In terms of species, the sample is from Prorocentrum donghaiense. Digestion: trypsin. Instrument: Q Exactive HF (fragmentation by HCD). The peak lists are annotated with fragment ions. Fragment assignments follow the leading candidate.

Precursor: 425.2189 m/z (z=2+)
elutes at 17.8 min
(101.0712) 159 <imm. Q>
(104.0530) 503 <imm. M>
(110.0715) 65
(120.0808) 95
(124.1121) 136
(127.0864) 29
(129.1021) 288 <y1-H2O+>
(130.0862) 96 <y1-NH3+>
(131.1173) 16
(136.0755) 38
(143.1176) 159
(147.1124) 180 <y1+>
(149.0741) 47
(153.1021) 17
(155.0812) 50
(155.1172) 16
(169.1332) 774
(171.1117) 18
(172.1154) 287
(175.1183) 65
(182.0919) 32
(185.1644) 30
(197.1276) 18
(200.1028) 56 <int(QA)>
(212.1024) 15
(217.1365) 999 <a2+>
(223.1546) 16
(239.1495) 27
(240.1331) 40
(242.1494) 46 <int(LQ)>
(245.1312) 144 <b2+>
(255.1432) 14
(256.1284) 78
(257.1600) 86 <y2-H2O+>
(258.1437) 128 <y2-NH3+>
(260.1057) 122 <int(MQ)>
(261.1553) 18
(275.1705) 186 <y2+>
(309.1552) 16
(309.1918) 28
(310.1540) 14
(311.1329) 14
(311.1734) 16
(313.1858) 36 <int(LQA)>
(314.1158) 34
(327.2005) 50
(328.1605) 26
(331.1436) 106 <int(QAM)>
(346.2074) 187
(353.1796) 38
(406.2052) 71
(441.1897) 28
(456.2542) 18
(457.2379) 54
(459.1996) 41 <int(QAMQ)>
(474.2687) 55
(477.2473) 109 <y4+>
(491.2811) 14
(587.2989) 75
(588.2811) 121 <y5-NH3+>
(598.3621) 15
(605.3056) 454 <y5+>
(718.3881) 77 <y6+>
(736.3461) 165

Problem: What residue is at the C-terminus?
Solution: It is lysine (K).

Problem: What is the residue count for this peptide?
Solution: Its length is 7 residues.

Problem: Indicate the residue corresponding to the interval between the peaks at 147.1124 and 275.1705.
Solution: The gap comes to 128.0581. The residue that fits is glutamine (Q), residue mass 128.0586.

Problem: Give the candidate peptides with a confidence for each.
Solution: MLQAMQK
Est. probability: 99%

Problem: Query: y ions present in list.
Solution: y1, y2, y4, y5 and y6.